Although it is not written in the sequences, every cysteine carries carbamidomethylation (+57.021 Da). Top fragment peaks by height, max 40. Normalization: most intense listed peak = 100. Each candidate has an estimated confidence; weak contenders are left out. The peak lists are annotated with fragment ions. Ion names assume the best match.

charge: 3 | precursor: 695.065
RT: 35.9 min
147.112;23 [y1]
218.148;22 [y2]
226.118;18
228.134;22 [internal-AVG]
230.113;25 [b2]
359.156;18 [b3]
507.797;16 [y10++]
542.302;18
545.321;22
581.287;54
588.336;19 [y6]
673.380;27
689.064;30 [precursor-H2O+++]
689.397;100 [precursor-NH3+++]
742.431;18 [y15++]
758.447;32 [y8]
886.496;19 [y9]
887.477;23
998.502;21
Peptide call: QTEIKIAGIDKQAVGEIAAK (confidence 0.90)
PTMs: none | Elemental formula: C91H159N25O30 | Theoretical neutral mass: 2082.1685 Da | Explained intensity: 65% | Bond coverage: 9 of 19 | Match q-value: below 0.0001 | Species: Caulobacter vibrioides | Precursor neutral mass: 2082.173 Da

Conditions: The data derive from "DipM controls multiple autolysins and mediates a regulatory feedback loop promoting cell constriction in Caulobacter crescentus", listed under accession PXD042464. The origin of the sample is Caulobacter vibrioides. The study maps protein interaction partners of the cell-division regulator DipM and its autolysin targets in Caulobacter crescentus by crosslinking co-immunoprecipitation and mass spectrometry. These runs belong to the SdpA-FLAG bait experiment, in which the FLAG-tagged lytic transglycosylase SdpA is compared with an untagged SdpA control strain. Sample details: strain: NA1000 derivative; material: cells; extract: anti-FLAG co-immunoprecipitation after formaldehyde crosslinking. The proteins underwent trypsin digestion. Measured on Q Exactive Plus (HCD).